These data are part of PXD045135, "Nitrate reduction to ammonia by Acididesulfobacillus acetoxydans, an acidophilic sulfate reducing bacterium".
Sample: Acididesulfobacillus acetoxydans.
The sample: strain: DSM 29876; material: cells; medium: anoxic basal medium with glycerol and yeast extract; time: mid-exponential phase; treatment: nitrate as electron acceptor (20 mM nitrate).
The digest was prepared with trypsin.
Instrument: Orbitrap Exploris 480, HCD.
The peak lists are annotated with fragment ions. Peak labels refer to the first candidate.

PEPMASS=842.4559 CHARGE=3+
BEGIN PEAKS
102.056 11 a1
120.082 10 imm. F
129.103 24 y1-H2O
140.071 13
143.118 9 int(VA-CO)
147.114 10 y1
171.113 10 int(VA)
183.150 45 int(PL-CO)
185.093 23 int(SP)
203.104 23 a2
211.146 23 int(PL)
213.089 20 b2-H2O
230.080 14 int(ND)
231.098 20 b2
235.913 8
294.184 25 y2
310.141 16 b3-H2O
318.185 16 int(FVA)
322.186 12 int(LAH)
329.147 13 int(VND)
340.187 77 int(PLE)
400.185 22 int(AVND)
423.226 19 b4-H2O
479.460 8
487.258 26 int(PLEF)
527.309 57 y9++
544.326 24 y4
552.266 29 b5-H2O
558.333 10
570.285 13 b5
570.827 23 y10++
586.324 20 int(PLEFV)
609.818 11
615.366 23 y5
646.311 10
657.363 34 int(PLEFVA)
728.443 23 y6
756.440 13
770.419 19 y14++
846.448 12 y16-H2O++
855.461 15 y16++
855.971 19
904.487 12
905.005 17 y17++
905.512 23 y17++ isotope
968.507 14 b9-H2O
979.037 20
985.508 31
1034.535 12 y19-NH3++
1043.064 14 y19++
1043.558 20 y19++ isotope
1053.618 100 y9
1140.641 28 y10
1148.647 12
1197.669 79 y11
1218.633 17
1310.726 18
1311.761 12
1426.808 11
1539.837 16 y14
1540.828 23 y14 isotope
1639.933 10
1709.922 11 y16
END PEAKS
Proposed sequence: ETPLEFVAVNDLGSPDLLAHLFK (prob. 99%)
PTMs: none
Cleavages seen: 14 of 22
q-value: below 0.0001
Protein match: Glyceraldehyde-3-phosphate dehydrogenase (DEACI_2591, A0A8S0X5T8)
Position in protein: 25-47
Observed mass: 2524.346 Da
Residues whose order the peaks leave open: E1-T2, P3-L4, A8-V9, N10-L12, P15-L17, H20-L21